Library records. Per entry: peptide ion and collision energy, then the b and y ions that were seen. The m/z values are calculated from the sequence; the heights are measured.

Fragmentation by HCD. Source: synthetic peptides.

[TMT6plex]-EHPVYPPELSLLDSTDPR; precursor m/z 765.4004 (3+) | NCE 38
175.119 80 y1+
248.639 10 b2++
272.172 999 y2+
297.166 30 b3++
346.700 90 b4++
359.213 70 b1+
428.232 60 b5++
476.758 20 b6++
496.272 340 b2+
575.278 40 y5+
589.806 20 b8++
593.324 40 b3+
690.305 20 y6+
692.393 130 b4+
720.372 20 y13++
803.389 30 y7+
855.456 130 b5+
916.473 10 y8+
1003.505 20 y9+
1116.589 10 y10+
1342.685 30 y12+
1439.738 10 y13+

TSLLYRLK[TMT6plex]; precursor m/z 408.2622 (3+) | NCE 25
189.087 110 b2+
302.171 20 b3+
323.234 20 y3++
376.276 160 y1+
404.766 290 y4++
461.308 629 y5++
489.360 60 y2+
517.850 999 y6++
561.366 619 y7++

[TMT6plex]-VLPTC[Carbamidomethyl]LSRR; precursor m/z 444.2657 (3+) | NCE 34
166.114 20 y2++
175.119 410 y1+
209.630 10 y3++
266.172 50 y4++
329.239 290 b1+
331.220 20 y2+
346.187 50 y5++
418.252 110 y3+
442.323 999 b2+
445.237 290 y7++
501.779 290 y8++
531.336 70 y4+
578.839 250 b8++
640.423 170 b4+
691.367 50 y5+
800.454 80 b5+
889.467 30 y7+

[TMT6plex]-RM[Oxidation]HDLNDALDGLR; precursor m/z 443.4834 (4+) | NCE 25
175.119 80 y1+
230.629 20 y4++
287.171 50 y5++
288.203 20 y2+
338.178 40 b6+++
345.224 340 y3+
376.520 330 b7+++
393.200 60 b4++
400.199 20 b8+++
449.742 50 b5++
460.251 649 y4+
506.763 90 b6++
564.277 999 b7++
573.336 330 y5+
599.795 799 b8++
644.373 20 y6+
656.337 50 b9++

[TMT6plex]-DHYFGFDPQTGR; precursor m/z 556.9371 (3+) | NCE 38
175.119 40 y1+
232.140 30 y2+
241.632 130 b2++
279.653 100 y5++
323.163 150 b3++
333.188 70 y3+
345.197 210 b1+
396.698 40 b4++
425.208 110 b5++
461.247 70 y4+
482.256 929 b2+
556.256 30 b7++
558.299 999 y5+
645.319 200 b3+
673.326 50 y6+
792.388 20 b4+
820.395 20 y7+
849.409 40 b5+
877.416 110 y8+
1024.485 30 y9+
1111.505 20 b7+

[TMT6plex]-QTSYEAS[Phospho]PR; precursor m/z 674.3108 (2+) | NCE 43
175.119 629 y1+
272.172 999 y2+
358.229 420 b1+
459.276 190 b2+
546.308 350 b3+
709.372 260 b4+
838.414 440 b5+
909.452 50 b6+

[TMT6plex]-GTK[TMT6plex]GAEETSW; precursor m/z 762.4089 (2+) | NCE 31
205.097 150 y1+
287.192 50 b1+
292.129 140 y2+
388.239 50 b2+
393.177 20 y3+
437.282 140 b5++
501.803 509 b6++
566.324 969 b7++
616.848 979 b8++
660.364 999 b9++
802.519 50 b4+
873.556 70 b5+
1002.598 100 b6+
1131.641 150 b7+
1136.578 50 y8+
1232.689 80 b8+
1237.626 30 y9+
1319.721 30 b9+